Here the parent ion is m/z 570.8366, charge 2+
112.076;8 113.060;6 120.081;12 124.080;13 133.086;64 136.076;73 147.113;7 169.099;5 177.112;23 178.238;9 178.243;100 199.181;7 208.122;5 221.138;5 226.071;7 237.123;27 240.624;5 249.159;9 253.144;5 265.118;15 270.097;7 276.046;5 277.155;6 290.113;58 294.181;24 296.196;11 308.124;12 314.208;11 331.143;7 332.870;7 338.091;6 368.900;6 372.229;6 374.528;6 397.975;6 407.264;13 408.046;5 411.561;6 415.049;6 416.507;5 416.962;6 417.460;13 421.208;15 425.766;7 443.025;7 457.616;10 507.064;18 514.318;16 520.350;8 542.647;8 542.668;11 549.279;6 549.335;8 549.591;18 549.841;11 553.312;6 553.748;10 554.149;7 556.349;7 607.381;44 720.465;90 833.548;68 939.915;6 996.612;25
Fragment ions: 147.113: y1 +K, 294.181: y2 +F, 407.264: y3 +L, 520.350: y4 +I, 607.381: y5 +S, 720.465: y6 +I, 833.548: y7 +I, 996.612: y8 +Y, 308.124: b2 +(carb)-TY, 421.208: b3 +I, 277.155: y2-NH3, 290.113: b2-H2O, 296.196: IIS-H2O internal, 314.208: IIS internal, 120.081: imm F, 136.076: imm Y
Sequence: (carb)-TYIISILFK
Probability correct: 45%
Next best: (carb)-TYLLSLIFK, probability 45%
Measured neutral mass: 1139.659 Da

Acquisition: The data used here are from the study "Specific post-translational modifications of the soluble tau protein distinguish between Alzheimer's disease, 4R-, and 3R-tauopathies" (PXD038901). Sample organism: Homo sapiens. Experimental condition: material: post mortem brain cortex. Enzyme: trypsin. Mass spectrometer Orbitrap Fusion Lumos, fragmentation HCD.